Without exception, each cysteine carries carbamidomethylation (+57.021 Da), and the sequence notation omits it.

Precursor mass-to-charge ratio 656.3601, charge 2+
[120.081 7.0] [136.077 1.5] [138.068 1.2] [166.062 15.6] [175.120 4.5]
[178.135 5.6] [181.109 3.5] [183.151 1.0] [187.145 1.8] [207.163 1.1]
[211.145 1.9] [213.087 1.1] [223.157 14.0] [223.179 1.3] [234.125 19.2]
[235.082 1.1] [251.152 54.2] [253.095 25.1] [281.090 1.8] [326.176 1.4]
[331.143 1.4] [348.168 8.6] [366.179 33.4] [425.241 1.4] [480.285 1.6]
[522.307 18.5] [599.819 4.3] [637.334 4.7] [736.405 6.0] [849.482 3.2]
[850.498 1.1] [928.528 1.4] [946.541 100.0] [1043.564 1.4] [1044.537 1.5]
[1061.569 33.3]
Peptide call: LHDPLVDFLSR - confident
Elemental formula: C60H94N16O17; Theoretical neutral mass: 1310.6983 Da; Precursor error: +5.6 ppm; Cleavages seen: 8 of 10; Neutral mass: 1310.706 Da
Labelled peaks: 175.12: y1, 522.31: y4, 637.33: y5, 736.41: y6, 849.48: y7, 946.54: y8, 1061.57: y9, 599.82: y10 2+, 251.15: b2, 366.18: b3, 928.53: y8-H2O, 1043.56: y9-H2O, 1044.54: y9-NH3, 348.17: b3-H2O, 223.16: a2, 183.15: internal-PL-CO, 211.15: internal-PL, 213.09: internal-DP, 253.10: internal-HD, 425.24: internal-DPLV, 120.08: imm. F

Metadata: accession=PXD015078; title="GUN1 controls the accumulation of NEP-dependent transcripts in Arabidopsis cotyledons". The sample was obtained from Arabidopsis thaliana. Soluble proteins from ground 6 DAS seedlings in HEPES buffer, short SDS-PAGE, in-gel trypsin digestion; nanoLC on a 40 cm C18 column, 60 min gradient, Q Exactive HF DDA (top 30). Sample details: strain: Col-0; genotype: wild type; material: seedlings (cotyledons); treatment: lincomycin; time: 6 days after sowing; extract: soluble protein fraction. Cleavage enzyme: trypsin.